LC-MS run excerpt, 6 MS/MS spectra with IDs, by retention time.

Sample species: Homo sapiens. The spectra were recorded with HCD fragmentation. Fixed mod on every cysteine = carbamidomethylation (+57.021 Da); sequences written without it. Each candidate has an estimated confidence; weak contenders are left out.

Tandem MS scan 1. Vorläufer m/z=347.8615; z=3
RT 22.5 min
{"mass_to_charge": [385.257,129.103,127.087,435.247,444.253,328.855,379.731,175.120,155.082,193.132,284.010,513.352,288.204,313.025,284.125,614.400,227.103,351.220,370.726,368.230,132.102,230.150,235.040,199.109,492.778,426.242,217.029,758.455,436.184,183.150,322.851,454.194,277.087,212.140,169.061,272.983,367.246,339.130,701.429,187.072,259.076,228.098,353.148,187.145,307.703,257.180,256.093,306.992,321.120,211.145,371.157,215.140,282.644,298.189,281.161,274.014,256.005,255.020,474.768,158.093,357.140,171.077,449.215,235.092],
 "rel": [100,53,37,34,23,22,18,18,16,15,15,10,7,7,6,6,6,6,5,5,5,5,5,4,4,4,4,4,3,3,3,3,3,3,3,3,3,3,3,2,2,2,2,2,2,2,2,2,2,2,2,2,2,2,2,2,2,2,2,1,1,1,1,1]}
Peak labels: 175.120 y1; 288.204 y2; 385.257 y3; 193.132 y3++; 513.352 y4; 257.180 y4++; 614.400 y5; 307.703 y5++; 701.429 y6; 351.220 y6++; 758.455 y7; 379.731 y7++; 444.253 y8++; 492.778 y9++; 328.855 y9+++; 155.082 b2; 284.125 b3; 158.093 y1-NH3; 367.246 y3-H2O; 368.230 y3-NH3; 370.726 y7-H2O++; 435.247 y8-H2O++; 127.087 a2; 169.061 int. EG-H2O; 183.150 int. PI-CO; 187.072 int. EG; 199.109 int. PE-CO; 211.145 int. PI; 212.140 int. TK-H2O; 227.103 int. PE; 230.150 int. TK; 371.157 int. PEGS
Best candidate: GPEGSTKPIR [near certain]

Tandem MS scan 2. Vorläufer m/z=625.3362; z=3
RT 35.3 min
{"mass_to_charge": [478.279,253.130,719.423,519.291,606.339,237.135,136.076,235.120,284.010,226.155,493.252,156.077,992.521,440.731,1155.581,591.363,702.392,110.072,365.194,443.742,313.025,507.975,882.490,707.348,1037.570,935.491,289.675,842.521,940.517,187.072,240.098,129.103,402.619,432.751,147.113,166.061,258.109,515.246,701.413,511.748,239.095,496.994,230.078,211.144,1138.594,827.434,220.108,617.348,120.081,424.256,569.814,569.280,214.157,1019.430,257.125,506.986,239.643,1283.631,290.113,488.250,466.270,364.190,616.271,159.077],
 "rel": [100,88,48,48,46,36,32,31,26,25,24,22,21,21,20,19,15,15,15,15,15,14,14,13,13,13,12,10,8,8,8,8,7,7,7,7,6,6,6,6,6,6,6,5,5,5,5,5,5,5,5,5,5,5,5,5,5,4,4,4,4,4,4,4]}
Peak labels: 156.077 y1; 253.130 y2; 478.279 y4; 239.643 y4++; 591.363 y5; 935.491 y8; 992.521 y9; 237.135 b2; 365.194 b3; 493.252 b4; 606.339 b5; 719.423 b6; 882.490 b7; 1155.581 b10; 1283.631 b11; 235.120 y2-H2O; 488.250 y9-NH3++; 701.413 b6-H2O; 702.392 b6-NH3; 211.144 int. IP; 226.155 int. PK; 240.098 int. EQ-H2O; 257.125 int. QQ; 258.109 int. EQ; 110.072 immonium H; 136.076 immonium Y
Best candidate: VHQQIIYGSEQIPKPH [near certain]

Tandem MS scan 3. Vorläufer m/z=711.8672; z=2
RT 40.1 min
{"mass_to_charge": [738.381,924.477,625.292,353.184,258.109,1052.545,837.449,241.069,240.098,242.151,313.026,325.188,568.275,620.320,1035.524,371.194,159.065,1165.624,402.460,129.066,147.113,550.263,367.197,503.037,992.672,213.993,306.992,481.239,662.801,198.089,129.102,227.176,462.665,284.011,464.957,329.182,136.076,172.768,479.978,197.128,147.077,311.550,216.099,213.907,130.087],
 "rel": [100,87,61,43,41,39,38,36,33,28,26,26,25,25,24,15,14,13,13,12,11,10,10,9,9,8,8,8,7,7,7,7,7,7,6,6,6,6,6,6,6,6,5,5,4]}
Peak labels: 147.113 y1; 367.197 y3; 568.275 y5; 625.292 y6; 738.381 y7; 837.449 y8; 924.477 y9; 1052.545 y10; 1165.624 y11; 258.109 b2; 371.194 b3; 129.102 y1-H2O; 130.087 y1-NH3; 550.263 y5-H2O; 240.098 b2-H2O; 353.184 b3-H2O; 481.239 b4-H2O; 198.089 int. QS-H2O; 216.099 int. QS; 242.151 int. QL; 329.182 int. LQS; 136.076 immonium Y
Best candidate: EQLQSVLGNSGYK [near certain]

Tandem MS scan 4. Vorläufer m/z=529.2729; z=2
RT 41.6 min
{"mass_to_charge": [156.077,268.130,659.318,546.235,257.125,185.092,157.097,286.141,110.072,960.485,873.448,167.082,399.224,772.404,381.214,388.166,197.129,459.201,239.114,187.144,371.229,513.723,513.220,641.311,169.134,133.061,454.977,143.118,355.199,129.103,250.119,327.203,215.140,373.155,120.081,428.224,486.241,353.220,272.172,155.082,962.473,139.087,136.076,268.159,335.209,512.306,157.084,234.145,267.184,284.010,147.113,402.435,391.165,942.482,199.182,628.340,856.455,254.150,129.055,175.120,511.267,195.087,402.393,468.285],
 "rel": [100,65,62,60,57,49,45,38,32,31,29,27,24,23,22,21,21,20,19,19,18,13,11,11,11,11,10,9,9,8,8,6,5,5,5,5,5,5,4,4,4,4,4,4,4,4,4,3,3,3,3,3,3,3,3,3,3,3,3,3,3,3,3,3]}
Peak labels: 156.077 y1; 257.125 y2; 388.166 y3; 459.201 y4; 546.235 y5; 659.318 y6; 772.404 y7; 873.448 y8; 960.485 y9; 185.092 b2; 286.141 b3; 399.224 b4; 512.306 b5; 239.114 y2-H2O; 641.311 y6-H2O; 428.224 y8-H2O++; 942.482 y9-H2O; 167.082 b2-H2O; 268.130 b3-H2O; 381.214 b4-H2O; 157.097 a2; 371.229 a4; 187.144 int. TI-CO; 197.129 int. TI-H2O; 215.140 int. TI; 391.165 int. SAMT; 110.072 immonium H
Best candidate: PSTIISAMTH [near certain]

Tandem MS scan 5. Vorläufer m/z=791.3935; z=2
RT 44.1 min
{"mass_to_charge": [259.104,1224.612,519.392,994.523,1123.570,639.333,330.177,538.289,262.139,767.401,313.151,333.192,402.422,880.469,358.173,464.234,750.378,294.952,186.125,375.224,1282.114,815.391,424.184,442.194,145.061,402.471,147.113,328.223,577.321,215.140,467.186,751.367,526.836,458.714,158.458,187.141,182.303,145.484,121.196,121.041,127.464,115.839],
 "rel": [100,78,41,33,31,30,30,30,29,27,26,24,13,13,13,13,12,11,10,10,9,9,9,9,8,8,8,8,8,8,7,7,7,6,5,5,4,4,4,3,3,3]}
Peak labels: 147.113 y1; 262.139 y2; 375.224 y3; 538.289 y4; 639.333 y5; 767.401 y6; 880.469 y7; 994.523 y8; 1123.570 y9; 1224.612 y10; 145.061 b2; 259.104 b3; 358.173 b4; 815.391 b8; 750.378 y6-NH3; 442.194 b5-NH3; 330.177 a4
Best candidate: SGNVTENLQTYIDK [near certain]

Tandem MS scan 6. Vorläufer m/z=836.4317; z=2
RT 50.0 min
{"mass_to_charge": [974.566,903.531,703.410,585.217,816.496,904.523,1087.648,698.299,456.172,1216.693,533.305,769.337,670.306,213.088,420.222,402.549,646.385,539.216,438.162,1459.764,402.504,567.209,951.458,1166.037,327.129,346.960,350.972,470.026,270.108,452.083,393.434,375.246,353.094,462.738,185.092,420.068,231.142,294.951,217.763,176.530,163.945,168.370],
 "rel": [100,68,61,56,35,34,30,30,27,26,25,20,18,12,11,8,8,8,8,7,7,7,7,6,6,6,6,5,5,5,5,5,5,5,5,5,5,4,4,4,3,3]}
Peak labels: 420.222 y4; 533.305 y5; 646.385 y6; 703.410 y7; 816.496 y8; 903.531 y9; 974.566 y10; 1087.648 y11; 1216.693 y12; 1459.764 y15; 213.088 b2; 270.108 b3; 327.129 b4; 456.172 b5; 585.217 b6; 698.299 b7; 769.337 b8; 438.162 b5-H2O; 567.209 b6-H2O; 185.092 a2; 670.306 a7
Best candidate: PDGGEEIASIGILSSAR [near certain]